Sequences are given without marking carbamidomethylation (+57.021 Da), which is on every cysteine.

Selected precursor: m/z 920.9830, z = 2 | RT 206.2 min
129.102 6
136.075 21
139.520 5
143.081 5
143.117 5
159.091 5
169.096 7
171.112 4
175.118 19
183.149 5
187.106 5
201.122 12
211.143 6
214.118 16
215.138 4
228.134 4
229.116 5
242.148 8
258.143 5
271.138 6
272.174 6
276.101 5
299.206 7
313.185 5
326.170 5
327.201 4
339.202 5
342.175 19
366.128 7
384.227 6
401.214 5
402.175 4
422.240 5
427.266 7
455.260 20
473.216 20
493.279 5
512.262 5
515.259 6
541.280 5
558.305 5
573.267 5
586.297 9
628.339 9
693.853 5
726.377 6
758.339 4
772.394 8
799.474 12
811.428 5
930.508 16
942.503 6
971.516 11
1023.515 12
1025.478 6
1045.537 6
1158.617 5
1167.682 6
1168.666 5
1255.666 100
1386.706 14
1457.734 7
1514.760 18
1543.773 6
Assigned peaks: y1 175.12, y7 799.47, y8 930.51, y9 1045.54, y10 1158.62, y11 1255.67, y11(2+) 628.34, y12 1386.71, y12(2+) 693.85, y13 1457.73, y14 1514.76, b2 143.08, b3 214.12, b4 327.20, b5 384.23, b6 455.26, b7 586.30, a4 299.21, a6 427.27, a7 558.31, internal IG-CO 143.12, internal SV-H2O 169.10, internal IG 171.11, internal PL-CO 183.15, internal SV 187.11, internal LD-CO 201.12, internal PL 211.14, internal LD 229.12, internal AIG 242.15, internal AAIG 313.19, internal PLD 326.17
Interpretation: AAAIGAMPLDMPESVLVR
Reliability: 99%
Not ruled out: none
PTMs: none; Precursor mass error: -3.9 ppm; Bonds covered: 11 of 17; Observed mass: 1839.951 Da; Order not fixed by the main ion series: P12-V17

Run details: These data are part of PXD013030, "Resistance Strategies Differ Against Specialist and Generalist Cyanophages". Conditions of this sample: organism: Synechococcus; treatment: cyanophage infection. Proteins were digested with trypsin. Instrument: Q Exactive; fragmentation: HCD.